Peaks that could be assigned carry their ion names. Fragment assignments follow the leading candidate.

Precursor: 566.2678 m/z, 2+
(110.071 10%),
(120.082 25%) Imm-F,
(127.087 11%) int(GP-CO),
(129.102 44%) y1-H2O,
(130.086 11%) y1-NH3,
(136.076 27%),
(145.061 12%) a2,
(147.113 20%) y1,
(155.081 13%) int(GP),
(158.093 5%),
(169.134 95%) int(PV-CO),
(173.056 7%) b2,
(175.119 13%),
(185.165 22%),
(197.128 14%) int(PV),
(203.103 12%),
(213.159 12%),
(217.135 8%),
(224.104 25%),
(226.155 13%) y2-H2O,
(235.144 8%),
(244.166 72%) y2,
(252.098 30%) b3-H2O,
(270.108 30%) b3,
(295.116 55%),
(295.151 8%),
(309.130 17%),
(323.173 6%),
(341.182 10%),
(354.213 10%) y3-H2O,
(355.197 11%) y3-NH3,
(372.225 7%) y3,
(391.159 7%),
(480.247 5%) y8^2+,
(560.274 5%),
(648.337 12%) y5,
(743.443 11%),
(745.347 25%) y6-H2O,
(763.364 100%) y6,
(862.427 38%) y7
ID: DGPVS[+27.9949]FEQPK
Certainty: 90%
Elemental formula: C50H74N12O18
Precursor error: -3.0 ppm
Bond coverage: 7 of 9
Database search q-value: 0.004
Protein match: Ribulose bisphosphate carboxylase/oxygenase activase, chloroplastic (LOC100836073, I1IJ15)
Position in protein: 369-378
Order taken from the database: D1-G2, F6-E7

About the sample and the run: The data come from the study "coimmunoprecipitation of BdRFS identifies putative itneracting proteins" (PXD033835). The biological material was derived from Brachypodium distachyon. Co-IP eluates run briefly on 12.5% SDS-PAGE, excised as single band, reduced, alkylated, in-gel trypsin digested; nanoLC on C18 PepMap 25 cm, 30 min gradient; Q Exactive HF-X top-15 DDA with HCD. The proteins had been digested by trypsin. The software merged each recognised isotope cluster into one peak at charge 1.